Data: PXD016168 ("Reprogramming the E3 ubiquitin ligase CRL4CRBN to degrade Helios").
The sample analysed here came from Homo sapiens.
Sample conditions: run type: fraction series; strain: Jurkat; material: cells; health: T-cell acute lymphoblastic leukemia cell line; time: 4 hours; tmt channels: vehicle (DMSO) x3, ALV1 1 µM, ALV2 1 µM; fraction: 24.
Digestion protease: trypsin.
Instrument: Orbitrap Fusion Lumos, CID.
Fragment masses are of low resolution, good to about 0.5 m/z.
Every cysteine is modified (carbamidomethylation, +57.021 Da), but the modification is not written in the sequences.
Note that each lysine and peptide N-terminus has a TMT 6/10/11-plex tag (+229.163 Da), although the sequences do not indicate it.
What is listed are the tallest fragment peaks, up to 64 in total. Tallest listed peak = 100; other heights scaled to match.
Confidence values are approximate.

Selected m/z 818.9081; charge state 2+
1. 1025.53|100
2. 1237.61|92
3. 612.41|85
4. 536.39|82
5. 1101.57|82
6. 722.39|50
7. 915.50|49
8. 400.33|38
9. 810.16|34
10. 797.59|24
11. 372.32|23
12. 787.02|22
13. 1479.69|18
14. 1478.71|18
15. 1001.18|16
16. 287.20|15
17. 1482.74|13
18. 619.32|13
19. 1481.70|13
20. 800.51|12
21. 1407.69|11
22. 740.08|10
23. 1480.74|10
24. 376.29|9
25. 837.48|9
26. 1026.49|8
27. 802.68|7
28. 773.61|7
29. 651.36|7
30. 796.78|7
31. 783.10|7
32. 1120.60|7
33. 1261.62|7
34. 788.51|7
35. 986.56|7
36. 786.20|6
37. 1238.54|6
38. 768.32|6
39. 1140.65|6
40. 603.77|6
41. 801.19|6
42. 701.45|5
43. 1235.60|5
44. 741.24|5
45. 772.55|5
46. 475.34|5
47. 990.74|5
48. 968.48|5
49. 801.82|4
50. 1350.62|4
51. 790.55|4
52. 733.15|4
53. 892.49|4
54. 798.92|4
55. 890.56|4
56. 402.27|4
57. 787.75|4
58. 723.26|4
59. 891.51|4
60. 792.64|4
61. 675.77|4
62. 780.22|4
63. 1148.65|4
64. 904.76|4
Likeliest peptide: GLPN[+0.9840]GMDADCK (99%)
Chemical formula: C62[13C]8H115N15[15N]2O23S2
Matched intensity: 71%
Bonds covered: 9 of 10
Protein match: Pumilio homolog 2 (PUM2, Q8TB72)
Stretches of unproven order: G5-M6
Fragment matches: 1025.53 y7, 1237.61 y9, 612.41 b4, 536.39 y2, 1101.57 b9, 722.39 y4, 915.50 b7, 400.33 b2, 810.16 precursor-H2O++, 372.32 a2, 287.20 b1, 619.32 y9++, 800.51 b6, 376.29 y1, 837.48 y5, 1026.49 y7 13C, 651.36 y3, 1261.62 b10, 986.56 b8, 1238.54 y9 13C, 1140.65 y8, 772.55 a6, 1350.62 y10, 723.26 y4 13C, 675.77 y10++